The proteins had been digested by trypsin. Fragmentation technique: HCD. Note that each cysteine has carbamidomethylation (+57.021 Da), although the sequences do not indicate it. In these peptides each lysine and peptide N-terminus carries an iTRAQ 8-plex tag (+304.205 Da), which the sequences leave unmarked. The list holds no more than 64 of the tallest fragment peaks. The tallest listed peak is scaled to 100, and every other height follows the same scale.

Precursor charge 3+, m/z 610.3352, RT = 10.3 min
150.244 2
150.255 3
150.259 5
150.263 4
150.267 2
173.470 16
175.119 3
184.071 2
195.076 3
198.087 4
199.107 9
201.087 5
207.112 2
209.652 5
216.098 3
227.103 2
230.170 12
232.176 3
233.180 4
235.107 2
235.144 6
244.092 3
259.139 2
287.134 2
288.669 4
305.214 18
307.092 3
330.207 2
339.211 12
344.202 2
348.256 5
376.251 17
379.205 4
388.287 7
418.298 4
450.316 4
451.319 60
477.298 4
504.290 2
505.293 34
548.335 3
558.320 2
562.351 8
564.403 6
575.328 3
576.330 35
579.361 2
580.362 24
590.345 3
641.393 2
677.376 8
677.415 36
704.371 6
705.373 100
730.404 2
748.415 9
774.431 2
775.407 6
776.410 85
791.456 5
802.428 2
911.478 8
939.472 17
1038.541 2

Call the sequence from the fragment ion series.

The neutral mass calculated from the precursor m/z 610.3352 and charge 3+ is 1827.984 Da.

The y series goes from the C-terminus, and its starting value is water plus a proton (19.018):
y1 451.319: +432.301 = K(+304.21)
y2 580.362: +129.043 = E
y3 677.415: +97.053 = P
y4 791.456: +114.041 = N
MH+ minus the last y ion: 1037.54 = a stretch that the mass alone does not identify

With a proton (1.007) as the starting point, the b ladder from the N-terminus reads:
b1 376.251: +375.244 = A with the terminal +304.21
b2 505.293: +129.042 = E
b3 576.330: +71.037 = A
b4 705.373: +129.043 = E
b5 776.410: +71.037 = A
b6 939.472: +163.062 = Y
b7 1038.541: +99.069 = V

Matched to AEAEAYVNPEK, 1827.983 Da calc.

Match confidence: 99%
Peak assignments: y1 at 451.32 | y2 at 580.36 | y3 at 677.42 | y3++ at 339.21 | y4 at 791.46 | b1 at 376.25 | b2 at 505.29 | b3 at 576.33 | b4 at 705.37 | b5 at 776.41 | b6 at 939.47 | b7 at 1038.54 | y2-H2O at 562.35 | y3-H2O++ at 330.21 | y4-NH3 at 774.43 | b3-H2O at 558.32 | a1 at 348.26 | a2 at 477.30 | a3 at 548.34 | a4 at 677.38 | a5 at 748.42 | a6 at 911.48 | internal-PE-CO at 199.11 | internal-EA at 201.09 | internal-AY-CO at 207.11 | internal-PE at 227.10 | internal-AY at 235.11 | intact tag at 305.21